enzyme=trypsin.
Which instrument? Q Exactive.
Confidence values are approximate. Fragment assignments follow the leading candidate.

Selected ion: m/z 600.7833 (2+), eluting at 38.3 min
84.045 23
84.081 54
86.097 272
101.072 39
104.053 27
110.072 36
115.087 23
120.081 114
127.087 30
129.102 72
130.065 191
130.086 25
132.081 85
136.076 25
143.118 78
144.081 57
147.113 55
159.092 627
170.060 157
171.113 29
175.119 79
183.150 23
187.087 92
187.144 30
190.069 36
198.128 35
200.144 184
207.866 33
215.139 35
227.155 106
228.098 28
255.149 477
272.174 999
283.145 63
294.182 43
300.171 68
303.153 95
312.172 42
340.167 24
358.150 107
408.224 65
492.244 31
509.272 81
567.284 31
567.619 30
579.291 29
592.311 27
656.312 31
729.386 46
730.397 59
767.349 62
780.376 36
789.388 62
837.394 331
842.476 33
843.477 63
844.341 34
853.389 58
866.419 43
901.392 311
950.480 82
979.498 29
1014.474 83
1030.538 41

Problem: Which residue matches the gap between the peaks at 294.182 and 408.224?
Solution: The gap is 114.042, which matches asparagine (N), residue mass 114.043.

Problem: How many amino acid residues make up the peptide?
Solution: 10 amino acid residues.

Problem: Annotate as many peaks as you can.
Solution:
147.11: y(1) +K
294.18: y(2) +F
408.22: y(3) +N
509.27: y(4) +T
656.31: y(5) +M[+15.9949]
901.39: y(8) +GGM
1014.47: y(9) +L
300.17: b(2) +WL
129.10: y(1)-18
130.09: y(1)-17
492.24: y(4)-17
592.31: y(5)-64
780.38: y(7)-64
837.39: y(8)-64
950.48: y(9)-64
272.17: a(2)
143.12: int. LG-28
171.11: int. LG
84.08: immonium K-17
86.10: immonium L/I
104.05: immonium M
120.08: immonium F
159.09: immonium W

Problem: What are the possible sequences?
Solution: WLGGMM[+15.9949]TNFK (confidence 90%); alternatively WLGGM[+15.9949]MTNFK (confidence 10%)
Probably mixed in: SGTLPTHQIVGMGEAFR/3 at m/z 600.97, with y(1) 175.12, y(5) 579.29, y(7) 767.35, y(8) 866.42, y(9) 979.50